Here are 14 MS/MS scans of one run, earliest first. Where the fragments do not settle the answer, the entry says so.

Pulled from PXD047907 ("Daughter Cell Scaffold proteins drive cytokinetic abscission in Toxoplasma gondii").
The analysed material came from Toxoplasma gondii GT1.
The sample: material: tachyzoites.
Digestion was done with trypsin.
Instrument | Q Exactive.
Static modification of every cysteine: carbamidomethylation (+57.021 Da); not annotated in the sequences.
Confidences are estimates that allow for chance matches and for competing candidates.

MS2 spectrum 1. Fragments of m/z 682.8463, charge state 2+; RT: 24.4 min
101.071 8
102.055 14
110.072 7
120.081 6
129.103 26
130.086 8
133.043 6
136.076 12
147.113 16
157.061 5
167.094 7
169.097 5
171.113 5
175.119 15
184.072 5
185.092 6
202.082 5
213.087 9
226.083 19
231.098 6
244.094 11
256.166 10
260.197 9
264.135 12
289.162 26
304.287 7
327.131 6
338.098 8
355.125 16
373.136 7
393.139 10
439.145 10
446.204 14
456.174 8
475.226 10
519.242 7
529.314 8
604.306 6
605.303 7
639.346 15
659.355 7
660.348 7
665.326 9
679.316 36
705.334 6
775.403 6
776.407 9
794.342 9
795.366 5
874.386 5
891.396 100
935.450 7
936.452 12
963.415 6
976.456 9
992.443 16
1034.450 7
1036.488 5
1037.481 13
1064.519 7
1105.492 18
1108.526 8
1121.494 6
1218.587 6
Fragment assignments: none made
Interpretation: none found

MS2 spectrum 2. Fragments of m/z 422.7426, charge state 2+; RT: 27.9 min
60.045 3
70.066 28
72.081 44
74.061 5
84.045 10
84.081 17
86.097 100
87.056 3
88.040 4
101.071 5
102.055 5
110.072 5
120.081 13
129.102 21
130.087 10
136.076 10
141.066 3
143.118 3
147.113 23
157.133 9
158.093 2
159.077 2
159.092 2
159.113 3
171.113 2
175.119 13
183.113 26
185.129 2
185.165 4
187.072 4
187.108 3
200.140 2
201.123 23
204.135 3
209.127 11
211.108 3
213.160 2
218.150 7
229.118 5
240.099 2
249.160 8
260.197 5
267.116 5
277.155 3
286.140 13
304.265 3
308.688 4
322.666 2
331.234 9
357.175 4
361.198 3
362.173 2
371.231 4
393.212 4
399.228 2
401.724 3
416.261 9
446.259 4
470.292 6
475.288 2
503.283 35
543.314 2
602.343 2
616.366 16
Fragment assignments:
* 147.113 = y1 +K
* 218.150 = y2 +A
* 331.234 = y3 +L
* 446.259 = y4 +D
* 503.283 = y5 +G
* 616.366 = y6 +L
* 308.688 = y6(2+)
* 229.118 = b2 +EV
* 399.228 = b4 +LG
* 129.102 = y1-H2O
* 130.087 = y1-NH3
* 200.140 = y2-H2O
* 211.108 = b2-H2O
* 102.055 = a1
* 201.123 = a2
* 371.231 = a4
* 143.118 = int LG-CO
* 157.133 = int LA-CO
* 171.113 = int LG
* 185.129 = int LA
* 185.165 = int VL-CO
* 213.160 = int VL
* 286.140 = int LGD
* 357.175 = int GDLA
* 72.081 = imm. V
* 84.045 = imm. E-H2O
* 84.081 = imm. K-NH3
* 86.097 = imm. L/I
* 88.040 = imm. D
Interpretation: EVLGDLAK, probability 95%
PTMs: none
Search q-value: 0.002

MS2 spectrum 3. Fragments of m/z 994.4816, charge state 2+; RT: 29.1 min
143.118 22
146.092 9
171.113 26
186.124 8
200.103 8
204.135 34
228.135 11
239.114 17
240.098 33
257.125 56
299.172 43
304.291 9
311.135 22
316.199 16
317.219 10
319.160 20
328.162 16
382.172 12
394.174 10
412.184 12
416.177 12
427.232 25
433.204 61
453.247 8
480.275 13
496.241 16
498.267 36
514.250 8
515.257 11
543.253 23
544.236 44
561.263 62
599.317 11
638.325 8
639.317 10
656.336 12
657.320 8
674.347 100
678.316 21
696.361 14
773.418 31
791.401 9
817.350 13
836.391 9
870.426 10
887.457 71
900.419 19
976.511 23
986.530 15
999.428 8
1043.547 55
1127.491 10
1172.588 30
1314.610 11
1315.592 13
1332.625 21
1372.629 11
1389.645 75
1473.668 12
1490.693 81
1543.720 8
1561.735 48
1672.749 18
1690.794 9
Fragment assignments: none made
Interpretation: unidentified

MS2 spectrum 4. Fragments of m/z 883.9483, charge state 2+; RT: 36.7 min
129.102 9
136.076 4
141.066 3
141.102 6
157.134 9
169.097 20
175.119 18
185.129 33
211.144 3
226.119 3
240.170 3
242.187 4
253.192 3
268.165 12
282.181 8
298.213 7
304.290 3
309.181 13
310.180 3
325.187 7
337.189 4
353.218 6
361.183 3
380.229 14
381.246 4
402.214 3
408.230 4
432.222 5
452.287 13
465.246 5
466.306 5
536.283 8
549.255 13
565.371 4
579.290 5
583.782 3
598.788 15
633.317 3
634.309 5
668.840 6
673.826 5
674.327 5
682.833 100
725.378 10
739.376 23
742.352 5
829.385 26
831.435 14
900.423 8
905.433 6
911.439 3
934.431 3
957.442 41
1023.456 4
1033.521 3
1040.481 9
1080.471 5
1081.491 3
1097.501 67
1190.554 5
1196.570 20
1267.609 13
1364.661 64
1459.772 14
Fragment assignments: none made
Interpretation: no reliable match

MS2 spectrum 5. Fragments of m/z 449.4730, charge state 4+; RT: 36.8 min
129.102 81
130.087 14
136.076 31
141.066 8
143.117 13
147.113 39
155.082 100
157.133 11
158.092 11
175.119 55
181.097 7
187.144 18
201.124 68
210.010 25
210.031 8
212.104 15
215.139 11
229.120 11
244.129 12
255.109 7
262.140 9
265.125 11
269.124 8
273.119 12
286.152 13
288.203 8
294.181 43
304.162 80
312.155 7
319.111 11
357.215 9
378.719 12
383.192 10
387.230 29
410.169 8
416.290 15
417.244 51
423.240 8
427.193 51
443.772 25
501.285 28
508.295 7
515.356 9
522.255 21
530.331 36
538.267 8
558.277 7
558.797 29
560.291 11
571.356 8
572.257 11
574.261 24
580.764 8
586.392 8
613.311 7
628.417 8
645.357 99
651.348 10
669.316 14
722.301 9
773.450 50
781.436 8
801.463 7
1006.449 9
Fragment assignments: none made
Interpretation: no confident match

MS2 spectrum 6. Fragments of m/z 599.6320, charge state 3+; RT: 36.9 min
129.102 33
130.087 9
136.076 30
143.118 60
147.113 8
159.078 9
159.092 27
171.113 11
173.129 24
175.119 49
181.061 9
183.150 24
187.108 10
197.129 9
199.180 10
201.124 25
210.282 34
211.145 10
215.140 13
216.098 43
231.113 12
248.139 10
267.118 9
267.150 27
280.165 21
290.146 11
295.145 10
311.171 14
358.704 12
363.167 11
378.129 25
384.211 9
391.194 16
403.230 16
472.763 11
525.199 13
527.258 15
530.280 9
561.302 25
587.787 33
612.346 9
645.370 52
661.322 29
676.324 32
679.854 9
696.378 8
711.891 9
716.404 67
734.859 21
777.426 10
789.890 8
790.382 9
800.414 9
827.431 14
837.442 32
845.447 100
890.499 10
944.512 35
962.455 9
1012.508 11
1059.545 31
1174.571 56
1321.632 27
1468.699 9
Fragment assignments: none made
Interpretation: no peptide assigned

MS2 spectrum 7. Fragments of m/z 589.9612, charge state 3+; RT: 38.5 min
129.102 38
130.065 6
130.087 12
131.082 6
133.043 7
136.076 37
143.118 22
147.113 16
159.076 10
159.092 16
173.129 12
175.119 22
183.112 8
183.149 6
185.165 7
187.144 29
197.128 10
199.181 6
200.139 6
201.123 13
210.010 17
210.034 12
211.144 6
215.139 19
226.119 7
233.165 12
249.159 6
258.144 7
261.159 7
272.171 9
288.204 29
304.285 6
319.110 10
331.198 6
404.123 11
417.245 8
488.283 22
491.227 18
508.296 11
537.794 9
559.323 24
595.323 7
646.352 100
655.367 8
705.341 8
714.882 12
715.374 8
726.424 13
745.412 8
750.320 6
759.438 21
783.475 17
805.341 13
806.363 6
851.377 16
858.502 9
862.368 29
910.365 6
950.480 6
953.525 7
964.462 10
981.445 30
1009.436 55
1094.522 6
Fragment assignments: none made
Interpretation: none found

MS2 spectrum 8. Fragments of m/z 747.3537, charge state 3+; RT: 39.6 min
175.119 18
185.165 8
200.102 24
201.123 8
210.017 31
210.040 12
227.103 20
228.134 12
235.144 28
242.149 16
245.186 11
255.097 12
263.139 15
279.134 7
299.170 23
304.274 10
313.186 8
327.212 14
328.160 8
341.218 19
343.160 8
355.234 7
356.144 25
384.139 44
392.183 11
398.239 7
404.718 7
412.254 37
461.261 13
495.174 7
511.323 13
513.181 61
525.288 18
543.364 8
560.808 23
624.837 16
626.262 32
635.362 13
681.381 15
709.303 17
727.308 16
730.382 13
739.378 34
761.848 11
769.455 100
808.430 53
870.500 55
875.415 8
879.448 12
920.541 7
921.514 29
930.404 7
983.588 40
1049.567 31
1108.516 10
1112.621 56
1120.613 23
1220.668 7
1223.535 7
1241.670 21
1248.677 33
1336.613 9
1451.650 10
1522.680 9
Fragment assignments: none made
Interpretation: no peptide assigned
Some peaks fit a peptide that may have been co-isolated: GIRPPSAEIQAQIL, charge 2, m/z 746.93; its peaks: y2 245.186, b3 327.212, b8 808.430, b9 921.514, b10 1049.567, b11 1120.613, b12 1248.677

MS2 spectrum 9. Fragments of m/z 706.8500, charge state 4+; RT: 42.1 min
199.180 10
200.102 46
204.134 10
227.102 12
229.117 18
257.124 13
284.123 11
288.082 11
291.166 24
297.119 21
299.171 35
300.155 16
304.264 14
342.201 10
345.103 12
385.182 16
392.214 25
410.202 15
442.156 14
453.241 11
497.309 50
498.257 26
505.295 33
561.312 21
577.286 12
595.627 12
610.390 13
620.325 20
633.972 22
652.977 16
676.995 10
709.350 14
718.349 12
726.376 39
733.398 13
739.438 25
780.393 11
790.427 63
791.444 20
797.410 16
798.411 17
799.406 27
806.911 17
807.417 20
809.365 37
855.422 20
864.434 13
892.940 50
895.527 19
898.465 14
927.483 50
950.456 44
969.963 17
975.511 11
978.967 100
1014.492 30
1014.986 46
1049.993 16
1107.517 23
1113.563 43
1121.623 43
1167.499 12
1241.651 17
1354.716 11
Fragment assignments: none made
Interpretation: no peptide assigned

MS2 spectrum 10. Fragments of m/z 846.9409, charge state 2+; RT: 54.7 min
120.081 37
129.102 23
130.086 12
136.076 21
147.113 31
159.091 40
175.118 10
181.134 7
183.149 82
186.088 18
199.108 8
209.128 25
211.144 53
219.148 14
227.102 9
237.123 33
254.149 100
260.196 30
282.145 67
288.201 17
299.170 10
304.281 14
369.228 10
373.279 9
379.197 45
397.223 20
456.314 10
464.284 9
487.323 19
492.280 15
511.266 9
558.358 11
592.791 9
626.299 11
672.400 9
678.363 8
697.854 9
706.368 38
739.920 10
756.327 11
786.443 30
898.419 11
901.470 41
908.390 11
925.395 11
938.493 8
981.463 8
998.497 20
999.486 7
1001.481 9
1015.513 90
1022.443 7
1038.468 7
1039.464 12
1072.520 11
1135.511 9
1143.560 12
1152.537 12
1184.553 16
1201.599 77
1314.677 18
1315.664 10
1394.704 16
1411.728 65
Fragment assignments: none made
Interpretation: no reliable match

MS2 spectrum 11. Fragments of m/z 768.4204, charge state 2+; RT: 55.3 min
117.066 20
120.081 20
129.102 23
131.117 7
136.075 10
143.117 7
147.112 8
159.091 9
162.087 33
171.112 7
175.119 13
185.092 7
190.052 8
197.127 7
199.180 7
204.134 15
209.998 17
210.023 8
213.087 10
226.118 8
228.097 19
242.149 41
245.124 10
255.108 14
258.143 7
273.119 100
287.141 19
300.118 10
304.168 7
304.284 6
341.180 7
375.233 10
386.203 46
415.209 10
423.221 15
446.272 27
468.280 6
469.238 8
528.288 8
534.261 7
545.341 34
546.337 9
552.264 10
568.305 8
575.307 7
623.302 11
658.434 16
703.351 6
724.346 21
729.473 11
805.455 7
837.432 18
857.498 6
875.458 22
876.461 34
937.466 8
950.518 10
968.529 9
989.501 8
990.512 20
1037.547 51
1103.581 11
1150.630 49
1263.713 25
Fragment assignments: none made
Interpretation: no confident match

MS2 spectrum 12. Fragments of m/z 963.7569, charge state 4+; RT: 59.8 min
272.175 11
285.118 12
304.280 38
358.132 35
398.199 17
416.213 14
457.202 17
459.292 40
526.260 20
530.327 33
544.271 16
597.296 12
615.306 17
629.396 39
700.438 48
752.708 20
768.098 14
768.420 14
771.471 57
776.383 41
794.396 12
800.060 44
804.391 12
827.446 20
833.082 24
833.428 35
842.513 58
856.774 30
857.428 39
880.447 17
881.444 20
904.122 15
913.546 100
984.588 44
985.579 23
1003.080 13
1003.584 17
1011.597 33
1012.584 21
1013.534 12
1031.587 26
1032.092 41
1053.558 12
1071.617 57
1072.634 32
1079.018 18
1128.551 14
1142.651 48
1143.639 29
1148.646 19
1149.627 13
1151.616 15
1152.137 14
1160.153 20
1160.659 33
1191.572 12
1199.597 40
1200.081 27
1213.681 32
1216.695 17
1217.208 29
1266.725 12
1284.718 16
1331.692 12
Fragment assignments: none made
Interpretation: no peptide assigned

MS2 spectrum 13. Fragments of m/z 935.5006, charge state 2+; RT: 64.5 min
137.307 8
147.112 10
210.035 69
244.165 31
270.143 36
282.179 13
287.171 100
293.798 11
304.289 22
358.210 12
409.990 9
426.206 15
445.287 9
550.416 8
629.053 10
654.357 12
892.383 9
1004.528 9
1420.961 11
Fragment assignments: none made
Interpretation: no confident match

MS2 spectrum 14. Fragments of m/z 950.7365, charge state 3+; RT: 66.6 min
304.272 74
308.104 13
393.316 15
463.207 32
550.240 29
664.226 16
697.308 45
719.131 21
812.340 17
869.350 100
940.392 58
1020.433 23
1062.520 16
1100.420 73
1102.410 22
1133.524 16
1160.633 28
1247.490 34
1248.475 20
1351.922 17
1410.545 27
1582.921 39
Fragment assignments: none made
Interpretation: no peptide assigned